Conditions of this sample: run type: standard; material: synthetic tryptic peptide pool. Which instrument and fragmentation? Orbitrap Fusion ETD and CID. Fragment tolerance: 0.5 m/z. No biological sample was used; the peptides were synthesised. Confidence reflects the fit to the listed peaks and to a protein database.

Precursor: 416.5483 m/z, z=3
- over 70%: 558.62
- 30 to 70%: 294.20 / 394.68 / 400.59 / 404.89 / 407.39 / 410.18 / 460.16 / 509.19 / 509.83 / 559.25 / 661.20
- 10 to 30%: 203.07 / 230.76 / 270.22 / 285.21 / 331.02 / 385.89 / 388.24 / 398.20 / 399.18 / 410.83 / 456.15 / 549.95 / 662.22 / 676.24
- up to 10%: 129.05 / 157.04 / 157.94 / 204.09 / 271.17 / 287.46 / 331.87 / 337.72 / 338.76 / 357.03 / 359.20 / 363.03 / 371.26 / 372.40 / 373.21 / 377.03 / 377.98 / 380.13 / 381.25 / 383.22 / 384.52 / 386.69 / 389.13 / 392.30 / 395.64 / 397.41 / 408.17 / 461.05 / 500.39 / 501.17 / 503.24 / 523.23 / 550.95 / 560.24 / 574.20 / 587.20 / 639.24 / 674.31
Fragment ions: y1-H2O+ = 129.05, a2+ = 203.07, b5-H2O++ = 285.21, b5++ = 294.20, y6++ or a3+ = 331.02, b6++ = 337.72, b3+ = 359.20, y3+ = 363.03, b7++ = 394.68, p-H2O+++ = 410.83, y4+ = 460.16, y4+ 13C = 461.05, y9-H2O++ = 500.39, y9++ = 509.19, y10++ = 558.62, y5+ = 574.20, b5+ = 587.20, y6+ = 661.20, y6+ 13C = 662.22, b6+ = 674.31
Proposed sequence: MVKLN[Deamidated]SNPSEK
Confidence: 0.90
Not ruled out: -
Calculated monoisotopic mass: 1246.6227 Da; Precursor error: +0.3 ppm; Intensity explained: 46%; Backbone bonds with an ion: 7 of 10; Observed mass: 1246.623 Da